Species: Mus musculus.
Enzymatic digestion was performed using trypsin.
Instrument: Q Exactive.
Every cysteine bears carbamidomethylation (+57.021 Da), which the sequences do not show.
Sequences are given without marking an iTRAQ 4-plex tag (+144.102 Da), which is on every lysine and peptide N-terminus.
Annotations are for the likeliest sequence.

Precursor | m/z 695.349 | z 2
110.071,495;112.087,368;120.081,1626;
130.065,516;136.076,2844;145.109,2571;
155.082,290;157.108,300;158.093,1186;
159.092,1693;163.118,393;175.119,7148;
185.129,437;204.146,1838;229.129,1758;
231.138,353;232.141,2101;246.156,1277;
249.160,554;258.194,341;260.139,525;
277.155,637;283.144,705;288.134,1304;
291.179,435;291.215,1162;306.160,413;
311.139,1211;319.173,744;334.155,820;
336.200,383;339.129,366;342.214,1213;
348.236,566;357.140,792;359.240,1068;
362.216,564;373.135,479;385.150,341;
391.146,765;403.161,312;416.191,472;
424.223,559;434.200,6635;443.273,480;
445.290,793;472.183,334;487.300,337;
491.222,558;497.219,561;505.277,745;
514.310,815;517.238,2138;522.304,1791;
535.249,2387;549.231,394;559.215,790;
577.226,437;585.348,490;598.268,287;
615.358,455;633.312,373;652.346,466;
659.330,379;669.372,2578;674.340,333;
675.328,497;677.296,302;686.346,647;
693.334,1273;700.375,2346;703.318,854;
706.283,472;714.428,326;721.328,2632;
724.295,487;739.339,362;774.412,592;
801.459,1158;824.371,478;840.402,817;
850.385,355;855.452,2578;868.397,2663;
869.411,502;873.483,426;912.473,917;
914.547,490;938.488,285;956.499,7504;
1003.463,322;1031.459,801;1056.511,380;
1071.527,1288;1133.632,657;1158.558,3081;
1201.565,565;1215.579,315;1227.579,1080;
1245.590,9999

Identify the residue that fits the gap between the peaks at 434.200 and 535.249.
The peaks are 101.049 apart, matching threonine (T) with residue mass 101.048.

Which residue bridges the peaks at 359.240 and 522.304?
Between the peaks lies a gap of 163.064, matching tyrosine (Y), for which the residue mass is 163.063.

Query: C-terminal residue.
R = arginine.

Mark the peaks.
y1+ +R (175.119) | y2+ +A (246.156) | y3+ +L (359.240) | y4+ +Y (522.304) | y5+ +F (669.372) | y6+ +W (855.452) | y7+ +T (956.499) | y8+ +D (1071.527) | y9+ +S (1158.558) | b1+ +S (232.141) | b2+ +S (319.173) | b3+ +D (434.200) | b4+ +T (535.249) | b5+ +W (721.328) | b6+ +F (868.397) | b7+ +Y (1031.459) | b9+ +LA (1215.579) | y1-H2O+ (157.108) | y1-NH3+ (158.093) | y2-NH3+ (229.129) | y3-NH3+ (342.214) | y4-NH3+ (505.277) | y5-NH3+ (652.346) | y7-H2O+ (938.488) | b3-H2O+ (416.191) | b4-H2O+ (517.238) | b5-H2O+ (703.318) | b6-H2O+ (850.385) | a1+ (204.146) | a2+ (291.179) | a5+ (693.334) | a6+ (840.402) | a7+ (1003.463) | prec-H2O++ (686.346) | internal LA (185.129) | internal YL-CO (249.160) | internal TW-CO (260.139) | internal YL (277.155) | internal FY-CO (283.144) | internal TW (288.134) | internal WF-CO (306.160) | internal FY (311.139) | internal WF (334.155) | internal DTW-H2O (385.150) | internal DTW (403.161) | internal FYL (424.223) | internal WFY (497.219) | internal TWFY (598.268) | imm. R-NH3 (112.087) | imm. F (120.081) | imm. Y (136.076) | imm. W (159.092) | intact tag (145.109)

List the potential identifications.
SSDTWFYLAR
Match confidence: 99%
Could also be: none